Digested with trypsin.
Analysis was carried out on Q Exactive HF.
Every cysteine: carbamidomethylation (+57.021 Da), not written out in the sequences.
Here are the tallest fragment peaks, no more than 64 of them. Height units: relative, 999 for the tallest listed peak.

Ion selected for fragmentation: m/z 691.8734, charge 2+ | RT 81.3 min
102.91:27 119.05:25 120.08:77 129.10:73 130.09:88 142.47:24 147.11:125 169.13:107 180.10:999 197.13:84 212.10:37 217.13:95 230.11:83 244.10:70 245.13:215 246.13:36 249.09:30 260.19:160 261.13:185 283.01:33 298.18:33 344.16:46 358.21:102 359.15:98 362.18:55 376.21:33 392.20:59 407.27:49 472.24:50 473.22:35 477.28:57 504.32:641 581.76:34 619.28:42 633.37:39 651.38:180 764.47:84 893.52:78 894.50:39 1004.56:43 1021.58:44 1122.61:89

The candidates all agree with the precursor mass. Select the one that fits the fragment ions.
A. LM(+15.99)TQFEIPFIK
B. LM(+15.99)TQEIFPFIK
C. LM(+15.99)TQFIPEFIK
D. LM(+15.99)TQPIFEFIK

B, peptide LM(+15.99)TQEIFPFIK.

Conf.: 99%
Identified fragments: 120.08 (imm(F)), 129.10 (y1-H2O), 130.09 (y1-NH3), 147.11 (y1), 197.13 (b2-CH4SO), 212.10 (int(TQ-H2O)), 217.13 (int(FP-CO)), 230.11 (int(TQ)), 245.13 (int(FP)), 260.19 (y2), 261.13 (b2), 298.18 (b3-CH4SO), 344.16 (b3-H2O), 358.21 (int(IFP)), 359.15 (int(TQE)), 362.18 (b3), 392.20 (int(FPF)), 407.27 (y3), 504.32 (y4), 619.28 (b5), 651.38 (y5), 764.47 (y6), 893.52 (y7), 1004.56 (y8-NH3), 1021.58 (y8), 1122.61 (y9)